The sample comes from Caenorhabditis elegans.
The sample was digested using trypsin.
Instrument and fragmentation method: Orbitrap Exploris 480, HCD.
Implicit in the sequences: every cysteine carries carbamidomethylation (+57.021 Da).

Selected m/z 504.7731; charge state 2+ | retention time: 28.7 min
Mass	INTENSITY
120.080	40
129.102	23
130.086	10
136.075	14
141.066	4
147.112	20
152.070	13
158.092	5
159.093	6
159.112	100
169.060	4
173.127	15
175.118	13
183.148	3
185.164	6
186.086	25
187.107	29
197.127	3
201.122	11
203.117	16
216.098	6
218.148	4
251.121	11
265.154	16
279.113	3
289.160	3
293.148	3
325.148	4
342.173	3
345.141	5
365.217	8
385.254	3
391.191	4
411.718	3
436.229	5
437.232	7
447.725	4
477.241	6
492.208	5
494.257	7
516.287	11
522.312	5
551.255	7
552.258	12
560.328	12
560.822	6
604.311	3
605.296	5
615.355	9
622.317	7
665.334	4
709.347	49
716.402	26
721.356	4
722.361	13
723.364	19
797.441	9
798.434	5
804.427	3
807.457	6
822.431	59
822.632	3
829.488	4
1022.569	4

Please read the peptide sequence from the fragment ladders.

For the precursor at m/z 504.7731 in charge state 2+, the neutral mass is 1007.532 Da.

y ions, from the C-terminus, starting at water plus a proton (19.018):
y1 147.112: +128.094 = K
y2 218.148: +71.036 = A
y3 365.217: +147.069 = F
y4 494.257: +129.040 = E
y5 622.317: +128.060 = Q
y6 709.347: +87.030 = S
y7 822.431: +113.084 = L/I
End of the y ladder to MH+: 186.11 = a mass that would fit S + V

That gives (186.11 Da)LSQEFAK; these steps do not settle the rest. I and L are not distinguished.

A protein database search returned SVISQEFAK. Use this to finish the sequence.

The gap of 186.11 is SV, calculated 186.100.
Calculated mass 1007.529 Da; observed 1007.532 Da.

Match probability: 0.99
Fragment matches:
m/z 120.080: immonium F
m/z 129.102: y1-18
m/z 130.086: y1-17
m/z 147.112: y1
m/z 159.112: a2
m/z 187.107: b2
m/z 201.122: y2-17
m/z 216.098: internal SQ
m/z 218.148: y2
m/z 345.141: internal SQE
m/z 365.217: y3
m/z 411.718: y7(2+)
m/z 492.208: internal SQEF
m/z 494.257: y4
m/z 604.311: y5-18
m/z 605.296: y5-17
m/z 622.317: y5
m/z 709.347: y6
m/z 804.427: y7-18
m/z 822.431: y7